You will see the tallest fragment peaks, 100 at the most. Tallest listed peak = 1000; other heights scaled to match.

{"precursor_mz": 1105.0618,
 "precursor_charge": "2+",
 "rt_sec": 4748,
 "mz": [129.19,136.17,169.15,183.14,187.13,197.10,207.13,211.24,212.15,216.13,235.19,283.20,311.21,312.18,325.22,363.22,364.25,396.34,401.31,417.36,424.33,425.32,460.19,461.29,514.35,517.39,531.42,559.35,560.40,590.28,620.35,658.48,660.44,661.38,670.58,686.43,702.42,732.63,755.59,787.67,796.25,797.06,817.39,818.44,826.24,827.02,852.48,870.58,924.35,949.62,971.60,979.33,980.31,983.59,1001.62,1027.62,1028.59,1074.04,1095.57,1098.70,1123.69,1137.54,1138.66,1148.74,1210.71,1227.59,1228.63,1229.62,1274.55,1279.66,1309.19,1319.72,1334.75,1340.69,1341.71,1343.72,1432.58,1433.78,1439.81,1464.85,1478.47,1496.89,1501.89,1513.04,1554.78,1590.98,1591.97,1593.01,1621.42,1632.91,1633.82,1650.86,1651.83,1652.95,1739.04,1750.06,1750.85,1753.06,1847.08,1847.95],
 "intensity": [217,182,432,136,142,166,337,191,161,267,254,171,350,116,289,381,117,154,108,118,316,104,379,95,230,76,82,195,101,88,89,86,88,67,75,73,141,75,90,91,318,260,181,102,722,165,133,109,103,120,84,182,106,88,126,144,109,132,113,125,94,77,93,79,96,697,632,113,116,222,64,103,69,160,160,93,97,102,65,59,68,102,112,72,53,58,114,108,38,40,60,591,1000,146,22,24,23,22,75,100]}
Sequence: SFQPVPGGVLPEALDTSHGTSI
ID confidence: 0.99
Modifications: none
Bonds covered: 13 of 21
From protein: Glutamate receptor ionotropic, delta-1 (Grid1, Q61627)
Species: Mus musculus
Measured neutral mass: 2208.109 Da
Peptide ends: one end was not made by the enzyme
Stretches of unproven order: S1-F2, P6-G7, P11-E12, T16-S17, H18-I22
Ions assigned: 826.24 y17++, 1227.59 y12, 1228.63 y12 iso1, 1650.86 y17, 363.22 b3, 460.19 b4, 207.13 a2, 235.19 b2, 514.35 y5, 1279.66 b13, 559.35 b5, 817.39 y8, 1341.71 y13 iso1, 1340.69 y13, 702.42 y7, 852.48 b9-NH3, 1001.62 y10, 364.25 b3 iso1, 818.44 y8 iso1, 1496.89 y15, 1847.95 y19 iso1, 461.29 b4 iso1, 983.59 y10-H2O, 1847.08 y19, 1439.81 y14, 1633.82 y17-NH3, 1590.98 b16-H2O, 1632.91 y17-H2O, 1750.06 y18

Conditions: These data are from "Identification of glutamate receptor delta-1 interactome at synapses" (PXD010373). The sample was prepared from Mus musculus. Conditions of this sample: strain: Swiss; material: brain synaptic membrane fraction; time: postnatal day 15; extract: immunoprecipitation, on-bead tryptic digest. Proteins were digested with trypsin. Setup: Orbitrap Fusion Lumos, HCD. Expect fragment mass errors of up to 0.5 m/z.